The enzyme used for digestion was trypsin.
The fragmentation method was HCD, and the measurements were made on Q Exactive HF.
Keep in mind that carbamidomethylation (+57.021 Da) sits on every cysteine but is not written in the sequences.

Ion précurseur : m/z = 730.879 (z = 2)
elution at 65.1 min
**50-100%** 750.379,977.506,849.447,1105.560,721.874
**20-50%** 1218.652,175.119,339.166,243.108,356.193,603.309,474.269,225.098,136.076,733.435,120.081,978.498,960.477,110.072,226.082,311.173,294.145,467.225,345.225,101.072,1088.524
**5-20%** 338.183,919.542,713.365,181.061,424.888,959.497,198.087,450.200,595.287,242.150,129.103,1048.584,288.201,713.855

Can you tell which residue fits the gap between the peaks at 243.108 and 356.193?
The two peaks differ by 113.085; this matches leucine or isoleucine (L/I), residue mass 113.084.

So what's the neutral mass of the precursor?
From (m/z − 1.00728) × 2 we get 1459.743 Da.

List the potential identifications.
1. QNLQQVFEEAVR: 99%

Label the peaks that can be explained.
{"101.072": "a1", "120.081": "imm F", "175.119": "y1", "225.098": "b2-H2O", "226.082": "b2-NH3", "242.150": "internal-LQ", "243.108": "b2", "338.183": "b3-H2O", "339.166": "b3-NH3", "345.225": "y3", "356.193": "b3", "467.225": "b4-NH3", "474.269": "y4", "595.287": "b5-NH3", "603.309": "y5", "721.874": "p-H2O^2", "750.379": "y6", "849.447": "y7", "959.497": "y8-H2O", "960.477": "y8-NH3", "977.506": "y8", "1105.560": "y9", "1218.652": "y10"}

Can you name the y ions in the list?
y1, y3, y4, y5, y6, y7, y8, y9 and y10.

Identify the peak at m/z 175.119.
m/z 175.119 is due to y1, that is, the last residue (R), charge 1+.

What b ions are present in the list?
b2 and b3.

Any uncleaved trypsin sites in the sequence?
No, none.